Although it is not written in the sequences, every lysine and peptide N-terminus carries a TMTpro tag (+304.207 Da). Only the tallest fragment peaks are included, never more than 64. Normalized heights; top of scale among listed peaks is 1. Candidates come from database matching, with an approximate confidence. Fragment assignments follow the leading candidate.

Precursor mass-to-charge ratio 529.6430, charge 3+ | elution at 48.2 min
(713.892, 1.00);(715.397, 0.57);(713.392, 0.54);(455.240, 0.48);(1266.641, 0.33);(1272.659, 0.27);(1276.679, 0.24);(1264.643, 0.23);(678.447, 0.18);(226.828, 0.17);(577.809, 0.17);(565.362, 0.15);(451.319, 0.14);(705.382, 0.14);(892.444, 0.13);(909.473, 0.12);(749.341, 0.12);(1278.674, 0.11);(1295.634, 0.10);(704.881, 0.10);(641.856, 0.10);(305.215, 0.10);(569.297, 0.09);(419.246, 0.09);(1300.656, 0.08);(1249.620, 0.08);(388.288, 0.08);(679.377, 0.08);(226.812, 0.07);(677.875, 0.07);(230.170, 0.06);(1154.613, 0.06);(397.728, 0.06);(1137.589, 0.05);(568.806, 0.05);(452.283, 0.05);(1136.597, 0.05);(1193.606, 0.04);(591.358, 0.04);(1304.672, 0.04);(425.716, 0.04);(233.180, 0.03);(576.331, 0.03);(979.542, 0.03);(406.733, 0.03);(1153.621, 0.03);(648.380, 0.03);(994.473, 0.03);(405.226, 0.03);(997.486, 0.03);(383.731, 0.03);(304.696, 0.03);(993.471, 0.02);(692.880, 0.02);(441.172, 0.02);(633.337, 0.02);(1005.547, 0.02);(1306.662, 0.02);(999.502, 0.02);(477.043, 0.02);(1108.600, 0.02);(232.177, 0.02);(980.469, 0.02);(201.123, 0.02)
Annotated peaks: 451.32 is y1 +K | 565.36 is y2 +N | 678.45 is y3 +L | 979.54 is y6 +GED | 452.28 is b1 +F | 304.70 is b2²⁺ +R | 397.73 is b4²⁺ +GE | 909.47 is b5 +D | 455.24 is b5²⁺ | 1136.60 is b7 +LN | 568.81 is b7²⁺ | 591.36 is b2-NH3 | 648.38 is b3-NH3 | 892.44 is b5-NH3 | 1108.60 is a7 | 305.22 is intact tag
Interpretation: FRGEDLNK - confident
Monoisotopic mass: 1585.9073 Da | Precursor mass error: -0.1 ppm | Backbone bonds with an ion: 6 of 7 | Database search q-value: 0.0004 | Source protein: Branched-chain amino acid transport system ATP-binding protein (livF, Q6MHZ5) | Protein positions: 62-69 | Protein's organism: Bdellovibrio bacteriovorus | Order not shown by the fragments: G3-E4

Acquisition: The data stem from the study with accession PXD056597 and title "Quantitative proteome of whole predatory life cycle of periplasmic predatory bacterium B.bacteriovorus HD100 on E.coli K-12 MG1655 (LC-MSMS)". The sample material stems from Bdellovibrio bacteriovorus HD100. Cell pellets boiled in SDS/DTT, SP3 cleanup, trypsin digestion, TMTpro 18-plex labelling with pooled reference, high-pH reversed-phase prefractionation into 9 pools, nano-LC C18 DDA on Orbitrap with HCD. Sample conditions: strain: HD100 and K-12 MG1655; material: cell pellet; genotype: wild type; medium: Ca/HEPES buffer. Digested with trypsin. Instrument: Orbitrap Fusion Lumos.